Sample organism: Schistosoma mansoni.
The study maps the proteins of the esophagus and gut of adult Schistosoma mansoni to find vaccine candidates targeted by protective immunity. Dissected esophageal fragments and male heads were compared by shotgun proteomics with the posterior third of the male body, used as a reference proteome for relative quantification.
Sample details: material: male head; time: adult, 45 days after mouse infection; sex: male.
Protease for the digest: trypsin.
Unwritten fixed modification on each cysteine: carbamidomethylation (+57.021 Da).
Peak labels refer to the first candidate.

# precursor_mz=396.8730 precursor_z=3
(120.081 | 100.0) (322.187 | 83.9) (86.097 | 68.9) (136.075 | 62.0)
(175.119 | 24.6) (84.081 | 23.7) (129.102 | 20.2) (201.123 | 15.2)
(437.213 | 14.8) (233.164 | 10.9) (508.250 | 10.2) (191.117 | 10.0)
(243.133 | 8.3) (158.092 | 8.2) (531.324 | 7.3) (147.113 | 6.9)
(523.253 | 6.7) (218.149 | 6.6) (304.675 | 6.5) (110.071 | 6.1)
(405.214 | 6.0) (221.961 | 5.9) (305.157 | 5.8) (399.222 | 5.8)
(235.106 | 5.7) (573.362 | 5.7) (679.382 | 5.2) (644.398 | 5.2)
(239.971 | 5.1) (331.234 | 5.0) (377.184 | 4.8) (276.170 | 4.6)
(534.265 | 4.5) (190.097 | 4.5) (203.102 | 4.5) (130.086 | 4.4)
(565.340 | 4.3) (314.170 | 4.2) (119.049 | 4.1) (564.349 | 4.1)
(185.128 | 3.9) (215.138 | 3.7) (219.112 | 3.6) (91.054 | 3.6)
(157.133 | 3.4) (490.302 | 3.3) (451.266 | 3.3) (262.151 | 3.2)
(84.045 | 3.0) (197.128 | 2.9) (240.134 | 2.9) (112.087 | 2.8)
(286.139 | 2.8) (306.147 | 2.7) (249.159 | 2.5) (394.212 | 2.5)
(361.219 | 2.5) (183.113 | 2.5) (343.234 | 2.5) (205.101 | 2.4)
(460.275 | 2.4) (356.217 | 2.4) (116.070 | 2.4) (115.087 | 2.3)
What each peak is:
175.12,y1
322.19,y2
437.21,y3
219.11,y3(2+)
508.25,y4
276.17,b2
405.21,b3
158.09,y1-17
305.16,y2-17
215.14,EL-28 internal
235.11,YA internal
243.13,EL internal
84.05,Imm-E-18
84.08,Imm-K-17
86.10,Imm-L/I
112.09,Imm-R-17
120.08,Imm-F
136.08,Imm-Y
Assignment: FKELYADFR [99%]
Molecular formula: C57H81N13O15; Precursor error: -0.3 ppm; Bonds covered: 6 of 8; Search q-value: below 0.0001; Observed mass: 1187.597 Da; Order taken from the database: F1-K2, L4-Y5
Likely also present: FALELAK, 2+, precursor 396.24. Ions: y1 147.11, y2 218.15, y3 331.23, y4 460.28, y5 573.36, y6 644.40